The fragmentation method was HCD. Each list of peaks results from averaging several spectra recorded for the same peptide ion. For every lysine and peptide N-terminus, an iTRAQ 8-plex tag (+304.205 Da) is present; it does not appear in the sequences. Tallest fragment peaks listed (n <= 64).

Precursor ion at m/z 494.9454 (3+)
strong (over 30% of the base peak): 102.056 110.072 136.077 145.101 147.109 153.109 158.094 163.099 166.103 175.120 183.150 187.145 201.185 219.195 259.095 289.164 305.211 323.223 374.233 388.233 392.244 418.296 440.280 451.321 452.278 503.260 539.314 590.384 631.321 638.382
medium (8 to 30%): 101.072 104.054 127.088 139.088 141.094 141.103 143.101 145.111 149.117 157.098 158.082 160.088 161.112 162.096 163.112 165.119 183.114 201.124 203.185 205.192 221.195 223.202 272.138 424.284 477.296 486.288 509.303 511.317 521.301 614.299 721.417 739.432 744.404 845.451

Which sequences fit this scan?
SFVTLQDVGGR
Confidence: firm

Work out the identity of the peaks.
101.072  Q immonium
158.094  y(1)-NH3
175.120  y(1)
272.138  y(3)-NH3
289.164  y(3)
305.211  cleaved tag
388.233  y(4)
392.244  b(1)
503.260  y(5)
511.317  a(2)
521.301  b(2)-H2O
539.314  b(2)
614.299  y(6)-NH3
631.321  y(6)
638.382  b(3)
721.417  b(4)-H2O
739.432  b(4)
744.404  y(7)
845.451  y(8)

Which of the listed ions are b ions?
b1, b2, b3 and b4.

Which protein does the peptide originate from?
Lysine--tRNA ligase (lysS, P0A8N3), residues 84 to 94 (shared; other genes: 1).

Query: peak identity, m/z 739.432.
m/z 739.432 represents b(4), namely the first 4 residues (SFVT), charge 1+.